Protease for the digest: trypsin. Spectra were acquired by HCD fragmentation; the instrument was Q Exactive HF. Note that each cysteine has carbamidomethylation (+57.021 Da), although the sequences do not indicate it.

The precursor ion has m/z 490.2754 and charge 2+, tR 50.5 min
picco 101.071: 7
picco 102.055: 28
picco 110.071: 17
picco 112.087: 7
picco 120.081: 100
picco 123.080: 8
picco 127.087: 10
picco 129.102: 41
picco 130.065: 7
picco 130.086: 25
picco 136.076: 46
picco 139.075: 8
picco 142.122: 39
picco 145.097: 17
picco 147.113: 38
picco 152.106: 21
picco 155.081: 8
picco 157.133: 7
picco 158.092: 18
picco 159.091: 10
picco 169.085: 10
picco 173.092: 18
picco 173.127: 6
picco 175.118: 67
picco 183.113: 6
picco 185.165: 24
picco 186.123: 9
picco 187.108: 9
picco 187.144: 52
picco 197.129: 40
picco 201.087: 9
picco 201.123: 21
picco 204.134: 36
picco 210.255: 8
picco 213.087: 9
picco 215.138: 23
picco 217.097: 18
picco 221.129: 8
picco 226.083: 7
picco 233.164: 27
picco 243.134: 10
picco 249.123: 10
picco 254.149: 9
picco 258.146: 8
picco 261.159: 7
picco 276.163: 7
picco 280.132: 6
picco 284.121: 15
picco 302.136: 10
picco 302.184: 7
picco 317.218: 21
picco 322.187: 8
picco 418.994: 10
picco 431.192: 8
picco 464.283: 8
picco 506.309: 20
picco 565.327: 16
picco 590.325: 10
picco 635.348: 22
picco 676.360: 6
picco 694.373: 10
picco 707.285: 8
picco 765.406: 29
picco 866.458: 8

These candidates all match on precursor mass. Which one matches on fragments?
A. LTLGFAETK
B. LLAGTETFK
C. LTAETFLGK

C, which is LTAETFLGK. How many b and y ions does each candidate match? 4 for A, 2 for B and 9 for C.

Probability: 99%
Explained peaks: 102.06: E immonium, 120.08: F immonium, 129.10: y1-H2O, 130.09: y1-NH3, 147.11: y1, 186.12: y2-H2O, 187.11: y2-NH3, 187.14: a2, 197.13: b2-H2O, 204.13: y2, 215.14: b2, 284.12: TAE-H2O internal, 302.14: TAE internal, 317.22: y3, 464.28: y4, 565.33: y5, 676.36: y6-H2O, 694.37: y6, 765.41: y7, 866.46: y8